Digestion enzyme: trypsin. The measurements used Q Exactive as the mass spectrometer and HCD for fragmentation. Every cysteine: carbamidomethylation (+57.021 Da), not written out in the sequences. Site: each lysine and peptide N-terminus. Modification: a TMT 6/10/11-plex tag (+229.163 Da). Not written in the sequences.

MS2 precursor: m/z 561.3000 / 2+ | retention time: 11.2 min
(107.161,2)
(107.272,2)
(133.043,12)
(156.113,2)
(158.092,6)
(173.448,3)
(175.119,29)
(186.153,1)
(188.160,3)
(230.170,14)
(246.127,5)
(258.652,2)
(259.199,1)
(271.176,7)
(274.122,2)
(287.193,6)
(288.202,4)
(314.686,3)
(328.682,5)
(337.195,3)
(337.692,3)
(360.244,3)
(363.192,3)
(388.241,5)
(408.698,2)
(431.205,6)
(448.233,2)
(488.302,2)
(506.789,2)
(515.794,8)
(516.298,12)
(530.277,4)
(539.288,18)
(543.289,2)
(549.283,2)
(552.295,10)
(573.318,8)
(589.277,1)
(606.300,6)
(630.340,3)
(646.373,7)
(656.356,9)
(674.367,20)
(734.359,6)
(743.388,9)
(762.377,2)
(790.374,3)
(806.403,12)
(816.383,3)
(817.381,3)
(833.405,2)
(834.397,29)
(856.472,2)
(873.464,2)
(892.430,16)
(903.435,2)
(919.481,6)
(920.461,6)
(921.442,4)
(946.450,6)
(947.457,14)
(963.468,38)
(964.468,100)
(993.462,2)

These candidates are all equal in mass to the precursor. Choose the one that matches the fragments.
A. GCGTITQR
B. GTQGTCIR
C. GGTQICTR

Selected: B, GTQGTCIR.

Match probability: 99%
Ion assignments: imm. C(cam) at 133.043, y1-NH3 at 158.092, y1 at 175.119, tag ion at 230.170, a1 at 259.199, y2-NH3 at 271.176, b1 at 287.193, y2 at 288.202, a2 at 360.244, b2 at 388.241, y3-NH3 at 431.205, y3 at 448.233, a3 at 488.302, b3 at 516.298, y4 at 549.283, prec-H2O²⁺ at 552.295, b4 at 573.318, y5-NH3 at 589.277, y5 at 606.300, a5 at 646.373, b5-H2O at 656.356, b5 at 674.367, y6 at 734.359, a6 at 806.403, b6-H2O at 816.383, b6-NH3 at 817.381, b6 at 834.397